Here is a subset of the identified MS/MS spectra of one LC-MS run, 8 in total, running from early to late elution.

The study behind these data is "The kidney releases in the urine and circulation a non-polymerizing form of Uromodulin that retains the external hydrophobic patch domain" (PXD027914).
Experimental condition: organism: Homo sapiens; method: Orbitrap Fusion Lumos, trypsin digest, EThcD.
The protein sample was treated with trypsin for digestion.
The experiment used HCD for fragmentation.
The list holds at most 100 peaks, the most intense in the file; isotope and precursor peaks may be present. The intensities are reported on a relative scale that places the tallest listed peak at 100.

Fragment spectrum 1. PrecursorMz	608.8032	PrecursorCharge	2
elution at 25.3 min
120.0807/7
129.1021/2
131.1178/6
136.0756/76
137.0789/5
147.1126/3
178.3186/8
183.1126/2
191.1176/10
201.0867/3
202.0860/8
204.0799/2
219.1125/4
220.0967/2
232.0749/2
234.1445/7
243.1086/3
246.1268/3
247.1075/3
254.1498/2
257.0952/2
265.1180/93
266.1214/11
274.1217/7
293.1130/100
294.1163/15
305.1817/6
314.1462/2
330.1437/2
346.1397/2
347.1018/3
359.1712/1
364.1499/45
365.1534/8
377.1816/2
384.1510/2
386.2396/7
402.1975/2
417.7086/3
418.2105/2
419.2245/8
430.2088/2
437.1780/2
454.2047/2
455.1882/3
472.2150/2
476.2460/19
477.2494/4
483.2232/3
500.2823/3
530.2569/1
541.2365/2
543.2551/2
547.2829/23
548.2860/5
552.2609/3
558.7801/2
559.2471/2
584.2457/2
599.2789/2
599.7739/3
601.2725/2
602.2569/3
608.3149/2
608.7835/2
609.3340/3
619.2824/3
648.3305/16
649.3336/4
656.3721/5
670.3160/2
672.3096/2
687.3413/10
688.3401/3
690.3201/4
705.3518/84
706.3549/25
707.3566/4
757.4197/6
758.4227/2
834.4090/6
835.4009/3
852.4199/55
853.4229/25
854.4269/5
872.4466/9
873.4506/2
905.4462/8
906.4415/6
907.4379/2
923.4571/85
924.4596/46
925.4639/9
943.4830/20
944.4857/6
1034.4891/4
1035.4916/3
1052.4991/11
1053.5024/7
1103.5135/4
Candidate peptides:
  IC[Carbamidomethyl]ADTGVNPAAK - probable
Mass error: +0.1 ppm
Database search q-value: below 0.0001
Identified fragments:
129.1021  y(1)-H2O
147.1126  y(1)
246.1268  a(2)
274.1217  b(2)
386.2396  y(4)
500.2823  y(5)
543.2551  y(11)-H2O++
552.2609  y(11)++
656.3721  y(7)
757.4197  y(8)
758.4227  y(8) isotope
872.4466  y(9)
873.4506  y(9) isotope
943.4830  y(10)
944.4857  y(10) isotope
1103.5135  y(11)
Probably mixed in: YEAFGTAGNASK, charge 2, m/z 608.29; its peaks: y(2) 234.1445, b(2) 293.1130, y(3) 305.1817, b(3) 364.1499, y(4) 419.2245, y(5) 476.2460, y(6) 547.2829, y(7) 648.3305, y(8) 705.3518, y(9) 852.4199, y(10) 923.4571, y(11) 1052.4991

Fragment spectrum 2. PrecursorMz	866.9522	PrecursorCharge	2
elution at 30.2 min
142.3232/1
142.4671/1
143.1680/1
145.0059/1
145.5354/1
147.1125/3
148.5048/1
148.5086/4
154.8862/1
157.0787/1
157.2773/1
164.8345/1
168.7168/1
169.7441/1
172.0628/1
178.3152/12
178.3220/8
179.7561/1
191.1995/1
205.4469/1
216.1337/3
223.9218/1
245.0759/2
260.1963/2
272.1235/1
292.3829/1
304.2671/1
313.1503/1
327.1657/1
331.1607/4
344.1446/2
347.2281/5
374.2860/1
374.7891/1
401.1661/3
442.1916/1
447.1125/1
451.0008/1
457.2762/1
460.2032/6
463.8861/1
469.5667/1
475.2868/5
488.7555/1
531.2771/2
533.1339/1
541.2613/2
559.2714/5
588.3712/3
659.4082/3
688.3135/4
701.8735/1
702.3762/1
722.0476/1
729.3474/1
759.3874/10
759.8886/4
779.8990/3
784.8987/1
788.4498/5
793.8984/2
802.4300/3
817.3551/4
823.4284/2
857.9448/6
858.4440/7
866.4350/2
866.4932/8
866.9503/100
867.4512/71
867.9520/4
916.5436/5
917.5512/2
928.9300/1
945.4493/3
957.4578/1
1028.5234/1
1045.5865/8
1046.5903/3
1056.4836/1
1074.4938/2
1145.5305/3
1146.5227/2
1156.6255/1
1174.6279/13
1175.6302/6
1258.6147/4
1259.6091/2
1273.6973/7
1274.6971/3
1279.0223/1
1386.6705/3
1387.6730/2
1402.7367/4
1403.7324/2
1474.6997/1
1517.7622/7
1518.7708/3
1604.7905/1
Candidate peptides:
  SKDEVEEKEAIQSLK - secure
Mass error: +0.5 ppm
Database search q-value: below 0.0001
Identified fragments:
147.1125  y(1)
216.1337  b(2)
245.0759  internal-DE
260.1963  y(2)
313.1503  b(3)-H2O
331.1607  b(3)
344.1446  internal-DEV
347.2281  y(3)
442.1916  b(4)-H2O
457.2762  y(4)-H2O
460.2032  b(4)
475.2868  y(4)
531.2771  a(5)
541.2613  b(5)-H2O
559.2714  b(5)
588.3712  y(5)
659.4082  y(6)
688.3135  b(6)
701.8735  y(12)++
702.3762  y(12)++ isotope
759.3874  y(13)++
759.8886  y(13)++ isotope
784.8987  b(14)-H2O++
788.4498  y(7)
793.8984  b(14)++
817.3551  b(7)
823.4284  y(14)++
857.9448  p-H2O++
858.4440  p-NH3++
866.9503  p++
867.4512  p++ isotope
867.9520  p++ 2nd isotope
916.5436  y(8)
917.5512  y(8) isotope
945.4493  b(8)
1045.5865  y(9)
1046.5903  y(9) isotope
1056.4836  b(9)-H2O
1074.4938  b(9)
1145.5305  b(10)
1156.6255  y(10)-H2O
1174.6279  y(10)
1175.6302  y(10) isotope
1258.6147  b(11)
1259.6091  b(11) isotope
1273.6973  y(11)
1274.6971  y(11) isotope
1386.6705  b(12)
1387.6730  b(12) isotope
1402.7367  y(12)
1403.7324  y(12) isotope
1517.7622  y(13)
1518.7708  y(13) isotope

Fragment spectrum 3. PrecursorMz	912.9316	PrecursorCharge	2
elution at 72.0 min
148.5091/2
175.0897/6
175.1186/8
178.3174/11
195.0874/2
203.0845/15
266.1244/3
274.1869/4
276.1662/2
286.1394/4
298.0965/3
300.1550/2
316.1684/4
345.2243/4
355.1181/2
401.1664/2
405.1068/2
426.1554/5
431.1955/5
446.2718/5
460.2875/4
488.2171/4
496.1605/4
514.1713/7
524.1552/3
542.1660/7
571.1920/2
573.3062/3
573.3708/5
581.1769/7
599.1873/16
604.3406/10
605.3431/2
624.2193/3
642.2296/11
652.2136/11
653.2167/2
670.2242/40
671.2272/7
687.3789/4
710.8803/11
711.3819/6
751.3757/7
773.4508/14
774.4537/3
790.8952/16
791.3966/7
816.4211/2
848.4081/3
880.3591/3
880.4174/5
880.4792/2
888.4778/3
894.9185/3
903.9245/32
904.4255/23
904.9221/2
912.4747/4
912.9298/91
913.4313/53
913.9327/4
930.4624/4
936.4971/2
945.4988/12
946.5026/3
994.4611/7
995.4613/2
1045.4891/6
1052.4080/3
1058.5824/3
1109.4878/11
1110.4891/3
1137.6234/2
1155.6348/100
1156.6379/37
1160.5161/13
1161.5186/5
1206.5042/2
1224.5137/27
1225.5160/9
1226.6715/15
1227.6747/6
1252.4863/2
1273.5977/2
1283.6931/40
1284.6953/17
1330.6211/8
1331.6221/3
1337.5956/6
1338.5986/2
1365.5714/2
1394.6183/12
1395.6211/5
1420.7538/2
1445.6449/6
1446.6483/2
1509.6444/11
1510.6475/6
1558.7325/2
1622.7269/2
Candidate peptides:
  EDC[Carbamidomethyl]HGAPLGDAEIALTR - secure
Mass error: +0.8 ppm
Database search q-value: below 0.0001
Identified fragments:
175.1186  y(1)
195.0874  internal-HG
266.1244  internal-HGA
276.1662  y(2)
286.1394  internal-LGD
298.0965  internal-C[Carbamidomethyl]H
355.1181  internal-C[Carbamidomethyl]HG
405.1068  b(3)
426.1554  internal-C[Carbamidomethyl]HGA
460.2875  y(4)
514.1713  a(4)
524.1552  b(4)-H2O
542.1660  b(4)
571.1920  a(5)
573.3708  y(5)
581.1769  b(5)-H2O
599.1873  b(5)
642.2296  a(6)
652.2136  b(6)-H2O
653.2167  b(6)-H2O isotope
670.2242  b(6)
671.2272  b(6) isotope
710.8803  y(14)++
711.3819  y(14)++ isotope
773.4508  y(7)
774.4537  y(7) isotope
790.8952  y(15)++
791.3966  y(15)++ isotope
848.4081  y(16)++
880.3591  b(8)
888.4778  y(8)
903.9245  p-H2O++
904.4255  p-H2O++ isotope
904.9221  p-H2O++ 2nd isotope
912.9298  p++
913.4313  p++ isotope
913.9327  p++ 2nd isotope
945.4988  y(9)
946.5026  y(9) isotope
1052.4080  b(10)
1058.5824  y(10)
1137.6234  y(11)-H2O
1155.6348  y(11)
1156.6379  y(11) isotope
1226.6715  y(12)
1227.6747  y(12) isotope
1252.4863  b(12)
1283.6931  y(13)
1284.6953  y(13) isotope
1365.5714  b(13)
1420.7538  y(14)

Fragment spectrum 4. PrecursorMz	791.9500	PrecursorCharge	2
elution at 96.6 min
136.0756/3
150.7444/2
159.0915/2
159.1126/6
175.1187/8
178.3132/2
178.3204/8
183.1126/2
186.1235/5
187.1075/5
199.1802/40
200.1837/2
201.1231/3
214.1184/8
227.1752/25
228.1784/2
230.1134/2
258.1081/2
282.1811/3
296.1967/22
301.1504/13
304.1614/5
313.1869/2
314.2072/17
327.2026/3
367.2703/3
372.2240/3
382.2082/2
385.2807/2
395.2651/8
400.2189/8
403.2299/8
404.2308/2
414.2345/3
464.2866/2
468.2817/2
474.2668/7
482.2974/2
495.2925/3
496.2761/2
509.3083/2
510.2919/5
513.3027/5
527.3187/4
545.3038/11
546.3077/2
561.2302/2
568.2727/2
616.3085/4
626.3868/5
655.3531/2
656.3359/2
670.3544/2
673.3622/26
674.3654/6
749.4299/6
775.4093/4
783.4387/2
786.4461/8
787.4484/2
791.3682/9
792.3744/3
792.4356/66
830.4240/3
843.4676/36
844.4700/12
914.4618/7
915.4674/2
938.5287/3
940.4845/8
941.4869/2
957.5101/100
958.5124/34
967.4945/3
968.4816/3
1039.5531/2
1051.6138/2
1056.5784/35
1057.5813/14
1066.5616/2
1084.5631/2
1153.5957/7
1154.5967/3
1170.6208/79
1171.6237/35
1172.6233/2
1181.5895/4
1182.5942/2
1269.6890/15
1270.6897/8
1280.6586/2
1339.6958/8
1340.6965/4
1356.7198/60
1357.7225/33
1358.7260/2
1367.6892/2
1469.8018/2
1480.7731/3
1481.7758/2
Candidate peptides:
  IISVNVNGIQAAVER - secure
Mass error: +1.0 ppm
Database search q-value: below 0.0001
Identified fragments:
159.1126  internal-SV-CO
175.1187  y(1)
183.1126  internal-IS-H2O
186.1235  internal-VN-CO
187.1075  internal-SV
199.1802  a(2)
200.1837  a(2) isotope
201.1231  internal-IS
214.1184  internal-VN
227.1752  b(2)
228.1784  b(2) isotope
296.1967  b(3)-H2O
301.1504  internal-SVN
304.1614  y(2)
313.1869  internal-VNV
314.2072  b(3)
395.2651  b(4)-H2O
400.2189  internal-SVNV
403.2299  y(3)
404.2308  y(3) isotope
414.2345  internal-ISVN
474.2668  y(4)
509.3083  b(5)-H2O
510.2919  b(5)-NH3
527.3187  b(5)
545.3038  y(5)
546.3077  y(5) isotope
626.3868  b(6)
655.3531  y(6)-H2O
656.3359  y(6)-NH3
670.3544  y(13)-NH3++
673.3622  y(6)
674.3654  y(6) isotope
783.4387  p-NH3++
786.4461  y(7)
787.4484  y(7) isotope
843.4676  y(8)
844.4700  y(8) isotope
940.4845  y(9)-NH3
941.4869  y(9)-NH3 isotope
957.5101  y(9)
958.5124  y(9) isotope
1039.5531  y(10)-NH3
1056.5784  y(10)
1057.5813  y(10) isotope
1153.5957  y(11)-NH3
1154.5967  y(11)-NH3 isotope
1170.6208  y(11)
1171.6237  y(11) isotope
1172.6233  y(11) 2nd isotope
1269.6890  y(12)
1270.6897  y(12) isotope
1339.6958  y(13)-NH3
1340.6965  y(13)-NH3 isotope
1356.7198  y(13)
1357.7225  y(13) isotope
1358.7260  y(13) 2nd isotope
1469.8018  y(14)

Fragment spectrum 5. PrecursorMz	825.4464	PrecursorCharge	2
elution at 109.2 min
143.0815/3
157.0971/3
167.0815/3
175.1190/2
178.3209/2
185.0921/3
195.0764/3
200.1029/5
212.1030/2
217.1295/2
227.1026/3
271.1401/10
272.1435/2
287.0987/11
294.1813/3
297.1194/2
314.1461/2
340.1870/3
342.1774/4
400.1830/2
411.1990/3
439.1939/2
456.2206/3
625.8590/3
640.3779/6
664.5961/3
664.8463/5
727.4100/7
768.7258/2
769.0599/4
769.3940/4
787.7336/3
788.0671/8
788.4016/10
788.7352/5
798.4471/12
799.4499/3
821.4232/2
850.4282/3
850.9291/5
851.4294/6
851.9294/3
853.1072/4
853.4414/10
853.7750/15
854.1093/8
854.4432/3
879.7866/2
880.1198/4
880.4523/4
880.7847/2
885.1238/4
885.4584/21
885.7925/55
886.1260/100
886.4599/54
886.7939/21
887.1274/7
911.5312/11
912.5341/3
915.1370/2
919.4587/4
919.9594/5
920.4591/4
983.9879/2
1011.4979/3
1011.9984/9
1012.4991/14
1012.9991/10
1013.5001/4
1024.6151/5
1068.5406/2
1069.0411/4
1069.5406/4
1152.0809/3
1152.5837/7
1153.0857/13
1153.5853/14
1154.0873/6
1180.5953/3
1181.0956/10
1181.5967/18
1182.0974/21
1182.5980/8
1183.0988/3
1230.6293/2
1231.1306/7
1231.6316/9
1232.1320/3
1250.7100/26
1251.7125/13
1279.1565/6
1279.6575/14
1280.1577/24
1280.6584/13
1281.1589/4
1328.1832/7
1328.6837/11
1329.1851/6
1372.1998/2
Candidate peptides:
  DGNLPEIIASPSPIAR - probable
Mass error: -0.1 ppm
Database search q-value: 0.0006
Identified fragments:
175.1190  y(1)
287.0987  b(3)
400.1830  b(4)
625.8590  y(12)++
640.3779  y(6)
727.4100  y(7)
798.4471  y(8)
799.4499  y(8) isotope
911.5312  y(9)
912.5341  y(9) isotope
1024.6151  y(10)
1250.7100  y(12)
1251.7125  y(12) isotope

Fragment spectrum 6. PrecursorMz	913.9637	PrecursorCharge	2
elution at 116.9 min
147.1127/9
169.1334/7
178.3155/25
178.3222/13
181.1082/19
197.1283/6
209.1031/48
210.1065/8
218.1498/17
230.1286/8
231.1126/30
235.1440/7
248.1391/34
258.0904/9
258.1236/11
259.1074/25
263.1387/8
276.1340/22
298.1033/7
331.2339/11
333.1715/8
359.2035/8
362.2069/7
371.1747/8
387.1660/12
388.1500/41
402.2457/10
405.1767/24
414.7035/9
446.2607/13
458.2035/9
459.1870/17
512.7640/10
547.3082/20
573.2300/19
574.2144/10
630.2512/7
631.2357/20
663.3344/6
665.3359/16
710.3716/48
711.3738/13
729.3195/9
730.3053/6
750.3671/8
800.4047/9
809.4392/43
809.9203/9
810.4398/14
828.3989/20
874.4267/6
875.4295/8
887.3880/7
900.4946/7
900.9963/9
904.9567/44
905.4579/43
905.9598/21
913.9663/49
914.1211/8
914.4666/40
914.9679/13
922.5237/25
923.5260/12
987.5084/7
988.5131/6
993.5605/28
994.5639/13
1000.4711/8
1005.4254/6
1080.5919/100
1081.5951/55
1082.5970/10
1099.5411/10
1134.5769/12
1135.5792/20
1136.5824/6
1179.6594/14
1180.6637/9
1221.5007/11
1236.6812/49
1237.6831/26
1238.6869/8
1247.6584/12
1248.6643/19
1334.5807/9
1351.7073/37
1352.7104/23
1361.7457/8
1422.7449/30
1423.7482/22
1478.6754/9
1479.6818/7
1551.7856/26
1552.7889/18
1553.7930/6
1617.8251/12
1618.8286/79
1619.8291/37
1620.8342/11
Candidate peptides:
  QFEADGVSAIVYTDIAK - secure
Mass error: +1.7 ppm
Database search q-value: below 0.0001
Identified fragments:
147.1127  y(1)
218.1498  y(2)
235.1440  internal-VY-CO
248.1391  a(2)
258.1236  b(2)-H2O
259.1074  b(2)-NH3
263.1387  internal-VY
276.1340  b(2)
331.2339  y(3)
387.1660  b(3)-H2O
388.1500  b(3)-NH3
405.1767  b(3)
446.2607  y(4)
458.2035  b(4)-H2O
459.1870  b(4)-NH3
547.3082  y(5)
573.2300  b(5)-H2O
574.2144  b(5)-NH3
630.2512  b(6)-H2O
631.2357  b(6)-NH3
710.3716  y(6)
711.3738  y(6) isotope
729.3195  b(7)-H2O
730.3053  b(7)-NH3
809.4392  y(7)
810.4398  y(7) isotope
887.3880  b(9)-H2O
904.9567  p-H2O++
905.4579  p-H2O++ isotope
905.9598  p-H2O++ 2nd isotope
913.9663  p++
914.4666  p++ isotope
914.9679  p++ 2nd isotope
922.5237  y(8)
923.5260  y(8) isotope
993.5605  y(9)
994.5639  y(9) isotope
1000.4711  b(10)-H2O
1080.5919  y(10)
1081.5951  y(10) isotope
1082.5970  y(10) 2nd isotope
1099.5411  b(11)-H2O
1179.6594  y(11)
1180.6637  y(11) isotope
1236.6812  y(12)
1237.6831  y(12) isotope
1238.6869  y(12) 2nd isotope
1351.7073  y(13)
1352.7104  y(13) isotope
1422.7449  y(14)
1423.7482  y(14) isotope
1478.6754  b(14)-H2O
1479.6818  b(14)-H2O isotope
1551.7856  y(15)
1552.7889  y(15) isotope
1553.7930  y(15) 2nd isotope

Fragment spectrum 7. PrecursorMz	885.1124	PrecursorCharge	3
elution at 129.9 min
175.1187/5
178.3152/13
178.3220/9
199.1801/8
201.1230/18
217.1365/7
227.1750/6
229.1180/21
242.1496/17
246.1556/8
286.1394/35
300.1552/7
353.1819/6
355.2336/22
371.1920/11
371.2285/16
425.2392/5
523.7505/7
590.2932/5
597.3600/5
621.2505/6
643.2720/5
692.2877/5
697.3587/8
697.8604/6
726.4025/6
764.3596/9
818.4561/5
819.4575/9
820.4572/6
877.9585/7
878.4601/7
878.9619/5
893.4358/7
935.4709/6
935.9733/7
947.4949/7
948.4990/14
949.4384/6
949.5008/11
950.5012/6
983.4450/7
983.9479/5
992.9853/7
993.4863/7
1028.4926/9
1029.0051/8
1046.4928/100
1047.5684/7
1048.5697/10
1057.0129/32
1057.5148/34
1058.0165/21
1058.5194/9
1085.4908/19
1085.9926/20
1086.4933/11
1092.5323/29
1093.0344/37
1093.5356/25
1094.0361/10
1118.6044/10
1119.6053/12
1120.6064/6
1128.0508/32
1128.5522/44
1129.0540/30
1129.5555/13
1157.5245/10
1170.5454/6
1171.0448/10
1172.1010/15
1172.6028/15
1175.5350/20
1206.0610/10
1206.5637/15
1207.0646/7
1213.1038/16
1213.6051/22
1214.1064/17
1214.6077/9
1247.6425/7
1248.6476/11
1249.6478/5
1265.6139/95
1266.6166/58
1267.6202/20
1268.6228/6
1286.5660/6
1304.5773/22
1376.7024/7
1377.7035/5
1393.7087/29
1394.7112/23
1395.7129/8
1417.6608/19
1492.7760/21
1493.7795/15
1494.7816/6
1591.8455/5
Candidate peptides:
  VEGLAAGADDYVVKPFQFEELEAR - secure
Mass error: +3.1 ppm
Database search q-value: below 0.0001
Identified fragments:
175.1187  y(1)
201.1230  a(2)
229.1180  b(2)
242.1496  internal-GLA
246.1556  y(2)
286.1394  b(3)
300.1552  internal-EGL
371.1920  internal-EGLA
697.3587  y(11)++
697.8604  y(11)++ isotope
877.9585  y(14)++
878.4601  y(14)++ isotope
878.9619  y(14)++ 2nd isotope
893.4358  y(7)
935.4709  y(15)++
935.9733  y(15)++ isotope
992.9853  y(16)++
993.4863  y(16)++ isotope
1057.0129  y(18)++
1057.5148  y(18)++ isotope
1058.0165  y(18)++ 2nd isotope
1058.5194  y(18)++ 3rd isotope
1092.5323  y(19)++
1093.0344  y(19)++ isotope
1093.5356  y(19)++ 2nd isotope
1094.0361  y(19)++ 3rd isotope
1128.0508  y(20)++
1128.5522  y(20)++ isotope
1129.0540  y(20)++ 2nd isotope
1129.5555  y(20)++ 3rd isotope
1213.1038  y(22)++
1213.6051  y(22)++ isotope
1214.1064  y(22)++ 2nd isotope
1214.6077  y(22)++ 3rd isotope
1265.6139  y(10)
1266.6166  y(10) isotope
1267.6202  y(10) 2nd isotope
1268.6228  y(10) 3rd isotope
1393.7087  y(11)
1394.7112  y(11) isotope
1395.7129  y(11) 2nd isotope
1492.7760  y(12)
1493.7795  y(12) isotope
1494.7816  y(12) 2nd isotope
1591.8455  y(13)

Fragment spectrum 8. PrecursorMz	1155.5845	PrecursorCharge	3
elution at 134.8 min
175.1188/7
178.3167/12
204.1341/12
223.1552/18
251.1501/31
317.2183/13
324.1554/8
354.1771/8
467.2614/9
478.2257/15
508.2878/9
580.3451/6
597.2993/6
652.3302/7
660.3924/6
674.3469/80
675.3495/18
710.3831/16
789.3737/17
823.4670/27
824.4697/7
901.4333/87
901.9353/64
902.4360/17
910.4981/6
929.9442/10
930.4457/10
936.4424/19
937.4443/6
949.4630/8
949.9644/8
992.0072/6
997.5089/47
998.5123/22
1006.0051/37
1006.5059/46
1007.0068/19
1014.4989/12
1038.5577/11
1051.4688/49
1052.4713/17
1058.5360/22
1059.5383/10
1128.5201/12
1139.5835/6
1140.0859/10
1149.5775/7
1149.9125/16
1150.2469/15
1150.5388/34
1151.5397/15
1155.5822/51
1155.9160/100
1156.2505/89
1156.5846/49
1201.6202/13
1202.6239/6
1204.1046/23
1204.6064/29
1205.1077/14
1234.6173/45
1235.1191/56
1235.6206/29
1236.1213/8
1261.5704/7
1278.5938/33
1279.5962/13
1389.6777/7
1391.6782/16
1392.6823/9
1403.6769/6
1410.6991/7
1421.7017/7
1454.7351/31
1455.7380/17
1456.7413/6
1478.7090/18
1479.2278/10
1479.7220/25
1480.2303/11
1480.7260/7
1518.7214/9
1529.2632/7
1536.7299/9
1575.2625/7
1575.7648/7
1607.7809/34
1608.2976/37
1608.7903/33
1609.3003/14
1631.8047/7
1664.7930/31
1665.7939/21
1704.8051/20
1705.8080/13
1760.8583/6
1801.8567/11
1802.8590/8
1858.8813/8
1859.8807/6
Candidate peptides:
  HLGTVGGLFDPQGERGEFIPGLEPEGDETIIGK - secure
Mass error: +1.6 ppm
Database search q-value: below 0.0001
Identified fragments:
204.1341  y(2)
223.1552  a(2)
251.1501  b(2)
317.2183  y(3)
508.2878  b(5)
660.3924  y(6)
949.4630  b(18)++
949.9644  b(18)++ isotope
997.5089  b(10)
998.5123  b(10) isotope
1006.0051  b(19)++
1006.5059  b(19)++ isotope
1007.0068  b(19)++ 2nd isotope
1058.5360  y(10)
1059.5383  y(10) isotope
1139.5835  b(22)++
1140.0859  b(22)++ isotope
1149.5775  p-H2O+++
1149.9125  p-NH3+++
1150.2469  p-NH3+++ isotope
1155.5822  p+++
1155.9160  p+++ isotope
1156.2505  p+++ 2nd isotope
1156.5846  p+++ 3rd isotope
1204.1046  b(23)++
1204.6064  b(23)++ isotope
1205.1077  b(23)++ 2nd isotope
1234.6173  y(23)++
1235.1191  y(23)++ isotope
1235.6206  y(23)++ 2nd isotope
1236.1213  y(23)++ 3rd isotope
1454.7351  y(14)
1455.7380  y(14) isotope
1456.7413  y(14) 2nd isotope
Probably mixed in: KDPQQIISQYGYDAGPPESLQVDFDPVSTDR, charge 3, m/z 1155.89; its peaks: y(1) 175.1188, y(4) 478.2257, b(5) 597.2993, y(6) 674.3469, b(6) 710.3831, y(7) 789.3737, b(7) 823.4670, b(8) 910.4981, y(8) 936.4424, b(9) 1038.5577, y(9) 1051.4688, y(10) 1150.5388, b(10) 1201.6202, y(11) 1278.5938, y(12) 1391.6782, b(12) 1421.7017, y(13) 1478.7090, b(13) 1536.7299, b(15) 1664.7930, y(15) 1704.8051, y(16) 1801.8567, y(17) 1858.8813